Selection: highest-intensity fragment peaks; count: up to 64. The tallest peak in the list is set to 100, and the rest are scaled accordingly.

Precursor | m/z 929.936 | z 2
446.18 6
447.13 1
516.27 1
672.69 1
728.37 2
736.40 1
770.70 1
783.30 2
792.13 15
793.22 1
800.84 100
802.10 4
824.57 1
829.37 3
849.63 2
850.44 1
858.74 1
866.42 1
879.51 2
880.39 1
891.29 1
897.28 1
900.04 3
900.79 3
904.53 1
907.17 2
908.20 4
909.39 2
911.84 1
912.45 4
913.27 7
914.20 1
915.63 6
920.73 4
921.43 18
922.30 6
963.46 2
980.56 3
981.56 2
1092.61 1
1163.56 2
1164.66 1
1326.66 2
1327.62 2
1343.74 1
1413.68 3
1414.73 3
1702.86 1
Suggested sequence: (cam)-SDKQYAENYTRPSSR - 30%; or SD(cam)KQYAENYTRPSSR - 5%; or another sequence or form - 65%
The peaks do not settle the modification site.
Observed mass: 1857.857 Da
Fragment assignments, taking the likeliest candidate: 446.18 -> y4, 447.13 -> y4 M+1, 800.84 -> y13++, 980.56 -> y8, 981.56 -> y8 M+1, 1326.66 -> y11-NH3, 1327.62 -> y11-NH3 M+1, 1413.68 -> b11, 1414.73 -> b11 M+1

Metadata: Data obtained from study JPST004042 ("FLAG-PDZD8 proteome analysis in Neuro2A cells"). Species of origin: Mus musculus. Sample conditions: strain: Neuro2A; material: cells; extract: anti-FLAG immunoprecipitate, SDS-PAGE separated. Peptides were generated by digestion with trypsin. Recorded on LTQ Orbitrap. Fragment m/z values are accurate only to about 0.5.